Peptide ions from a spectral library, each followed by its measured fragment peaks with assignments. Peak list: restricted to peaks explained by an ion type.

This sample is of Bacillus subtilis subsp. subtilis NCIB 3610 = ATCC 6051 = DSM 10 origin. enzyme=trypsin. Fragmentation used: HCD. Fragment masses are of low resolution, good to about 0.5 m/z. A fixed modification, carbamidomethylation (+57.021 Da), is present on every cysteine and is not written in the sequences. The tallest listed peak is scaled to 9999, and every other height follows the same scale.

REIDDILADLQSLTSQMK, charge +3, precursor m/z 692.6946
(258.15,3790) = a2;(278.03,1791) = y2;(286.11,1470) = b2;(399.24,1628) = b3;(406.20,1313) = y3
(428.22,2182) = b7^2+;(476.13,1314) = y4-NH3;(493.18,4575) = y4;(494.21,1894) = y4 isotope;(518.14,1563) = y9^2+
(594.25,3685) = y5;(629.26,6020) = b5;(630.33,1368) = b5 isotope;(707.34,1788) = y6;(742.24,9999) = b6
(743.36,3429) = b6 isotope;(794.31,6921) = y7;(795.40,2105) = y7 isotope;(855.39,4074) = b7;(856.38,1953) = b7 isotope
(922.33,3119) = y8;(926.39,2851) = b8;(965.38,1467) = b17^2+;(1041.40,7287) = b9;(1042.53,3814) = b9 isotope
(1150.49,1874) = y10
Confidence: 99%

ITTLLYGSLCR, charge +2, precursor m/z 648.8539
(215.14,2298) = b2;(298.18,5066) = b3-H2O;(316.18,1483) = b3;(318.18,645) = y2-NH3;(401.28,797) = a4
(411.10,1348) = b4-H2O;(429.24,1505) = b4;(535.14,1021) = y4;(574.29,743) = y5-H2O;(583.23,572) = y10-H2O^2+
(592.18,6134) = y5;(593.16,1513) = y5 isotope;(755.27,9999) = y6;(756.29,2263) = y6 isotope;(868.38,5957) = y7
(869.42,1669) = y7 isotope;(981.46,1902) = y8;(1082.56,2972) = y9;(1083.50,1012) = y9 isotope;(1183.69,733) = y10
Confidence: 99%

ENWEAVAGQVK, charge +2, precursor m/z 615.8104
(226.14,3293) = b2-H2O;(244.12,3706) = b2;(246.16,1935) = y2;(356.17,1788) = y3-H2O;(374.32,525) = y3
(412.15,2468) = b3-H2O;(430.09,1133) = b3;(431.17,3938) = y4;(432.14,763) = y4 isotope;(494.31,778) = y9^2+
(502.26,7929) = y5;(503.34,1395) = y5 isotope;(541.11,1389) = b4-H2O;(601.24,5078) = y6;(602.24,1254) = y6 isotope
(612.12,793) = b5-H2O;(655.30,530) = y7-NH3;(672.31,9999) = y7;(673.38,1836) = y7 isotope;(783.32,1173) = y8-H2O or b7-NH3
(801.37,5571) = y8;(802.47,1610) = y8 isotope;(987.42,2685) = y9;(988.54,1158) = y9 isotope
Confidence: 99%